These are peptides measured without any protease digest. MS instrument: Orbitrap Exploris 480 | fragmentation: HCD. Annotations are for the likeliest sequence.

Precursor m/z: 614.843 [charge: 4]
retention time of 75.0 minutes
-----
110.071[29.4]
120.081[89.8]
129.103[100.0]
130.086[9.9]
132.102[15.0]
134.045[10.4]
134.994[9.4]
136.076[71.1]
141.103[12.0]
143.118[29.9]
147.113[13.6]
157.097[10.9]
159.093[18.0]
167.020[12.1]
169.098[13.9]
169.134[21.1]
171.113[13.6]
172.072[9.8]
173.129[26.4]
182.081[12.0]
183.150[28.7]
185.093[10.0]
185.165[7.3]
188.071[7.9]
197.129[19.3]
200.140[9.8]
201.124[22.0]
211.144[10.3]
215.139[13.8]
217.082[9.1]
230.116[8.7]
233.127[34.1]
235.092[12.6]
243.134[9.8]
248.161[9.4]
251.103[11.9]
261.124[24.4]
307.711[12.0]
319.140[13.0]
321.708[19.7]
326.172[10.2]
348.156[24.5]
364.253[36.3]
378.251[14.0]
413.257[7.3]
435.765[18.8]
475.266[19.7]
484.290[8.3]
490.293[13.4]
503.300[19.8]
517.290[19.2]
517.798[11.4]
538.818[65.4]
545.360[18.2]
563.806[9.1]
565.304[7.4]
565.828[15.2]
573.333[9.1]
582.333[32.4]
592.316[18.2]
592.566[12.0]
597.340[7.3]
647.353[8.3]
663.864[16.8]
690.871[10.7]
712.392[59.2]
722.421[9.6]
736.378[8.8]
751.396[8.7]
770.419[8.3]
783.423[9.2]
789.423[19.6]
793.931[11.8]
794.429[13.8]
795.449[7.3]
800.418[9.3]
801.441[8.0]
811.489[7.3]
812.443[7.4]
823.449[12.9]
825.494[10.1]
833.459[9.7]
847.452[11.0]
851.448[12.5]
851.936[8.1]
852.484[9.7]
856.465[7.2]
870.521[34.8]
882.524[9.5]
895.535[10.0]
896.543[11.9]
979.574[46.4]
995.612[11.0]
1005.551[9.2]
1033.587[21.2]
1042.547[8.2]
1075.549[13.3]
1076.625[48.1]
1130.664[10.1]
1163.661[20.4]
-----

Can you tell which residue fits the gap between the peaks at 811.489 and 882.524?
That is a gap of 71.035, so it matches alanine (A) (residue mass 71.037).

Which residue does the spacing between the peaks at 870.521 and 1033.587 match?
The gap is 163.066, which matches tyrosine (Y), residue mass 163.063.

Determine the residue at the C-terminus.
K, that is, lysine.

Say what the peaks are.
y1 147.113; y2 248.161; y6 811.489; y7 882.524; y8 979.574; y8^2 490.293; y9 1076.625; y9^2 538.818; y10 1163.661; y10^2 582.333; y11^2 663.864; y12^2 712.392; y12^3 475.266; y13^2 793.931; y14^2 851.448; b4 545.360; b5^2 321.708; b6^2 378.251; b7 870.521; b7^2 435.765; b8 1033.587; b8^2 517.290; b9^2 565.828; b10^2 647.353; b11^2 690.871; b14^2 823.449; y1-H2O 129.103; y1-NH3 130.086; y10-H2O^2 573.333; PA-CO internal 141.103; SP-CO internal 157.097; PA internal 169.098; PI-CO internal 183.150; SP internal 185.093; LT-H2O internal 197.129; PI internal 211.144; LT internal 215.139; YP-CO internal 233.127; YS internal 251.103; YP internal 261.124; PID internal 326.172; PYS internal 348.156; imm(F) 120.081; imm(Y) 136.076; y13^2 M+1 794.429

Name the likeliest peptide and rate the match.
RLKFPIDYPYSPPAFRFLTK 0.99

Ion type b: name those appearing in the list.
b4, b5, b6, b7, b8, b9, b10, b11 and b14.

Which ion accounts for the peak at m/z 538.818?
m/z 538.818 represents y9^2, namely the last 9 residues (PPAFRFLTK), charge 2+.

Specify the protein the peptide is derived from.
Ubiquitin-conjugating enzyme E2 R1 (CDC34, P49427, Homo sapiens), residues 61 to 80.

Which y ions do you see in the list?
y1, y2, y6, y7, y8, y9, y10, y11, y12, y13 and y14.